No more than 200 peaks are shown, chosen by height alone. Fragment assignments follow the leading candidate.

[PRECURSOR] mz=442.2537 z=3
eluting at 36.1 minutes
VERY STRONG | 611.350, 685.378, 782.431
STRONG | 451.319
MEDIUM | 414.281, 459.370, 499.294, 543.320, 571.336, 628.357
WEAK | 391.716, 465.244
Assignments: 391.716 [y7 2+], 414.281 [a1], 543.320 [b2], 571.336 [y4], 628.357 [y5], 685.378 [y6], 782.431 [y7]
Likeliest peptide: (+304.21)-HTPGGPWIR
P(correct): 0.99
Other contenders: none found
Mods: a TMTpro tag on the N-terminus; Elemental formula: C55[13C]7H94N16[15N]2O14; Mass error: +1.5 ppm; Explained intensity: 61%; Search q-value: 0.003; Neutral mass: 1323.739 Da

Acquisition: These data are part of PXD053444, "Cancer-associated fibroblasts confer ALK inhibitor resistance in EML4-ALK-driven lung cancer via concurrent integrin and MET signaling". Material from Homo sapiens was analysed. Sample conditions: run type: fraction series; extract: whole proteome (no phospho-enrichment); tmt channels: vehicle (DMSO) or ALK inhibitor (AL1), monoculture or coculture with fibroblasts, 4 replicates each; fraction: 16. The protein sample was treated with trypsin for digestion. Recorded on Q Exactive.